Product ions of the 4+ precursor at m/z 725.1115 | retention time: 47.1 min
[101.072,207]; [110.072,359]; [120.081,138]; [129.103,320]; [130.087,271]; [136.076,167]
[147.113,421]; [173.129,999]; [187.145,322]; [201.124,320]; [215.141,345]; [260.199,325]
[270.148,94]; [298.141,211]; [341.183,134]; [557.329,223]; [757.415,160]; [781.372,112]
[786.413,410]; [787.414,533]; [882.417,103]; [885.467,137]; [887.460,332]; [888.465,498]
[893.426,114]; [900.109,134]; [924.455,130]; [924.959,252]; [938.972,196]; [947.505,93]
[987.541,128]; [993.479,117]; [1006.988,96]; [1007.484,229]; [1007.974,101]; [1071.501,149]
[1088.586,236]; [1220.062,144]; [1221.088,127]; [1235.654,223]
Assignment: SLSAVSQLYQPENHLGLHQAEPAEIK and a calcium ion in place of two protons (+37.947 Da), position not fixed by the fragments, probability 0.40
Assignments: y1 at 147.113, y2 at 260.199, y5 at 557.329, y7 at 757.415, y8 at 885.467, b2 at 201.124, b18++ at 1006.988, y1-H2O at 129.103, y1-NH3 at 130.087, b3-H2O at 270.148, b4-H2O at 341.183, a2 at 173.129, internal-AEP at 298.141, Imm-Q at 101.072, Imm-H at 110.072, Imm-Y at 136.076

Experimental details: Sample species: Saccharomyces cerevisiae. Sample conditions: material: mitochondria; genotype: wild type; method: Orbitrap Exploris 480, DDA positive mode. The peptides come from proteins digested with trypsin. Tandem mass spectra were obtained by HCD.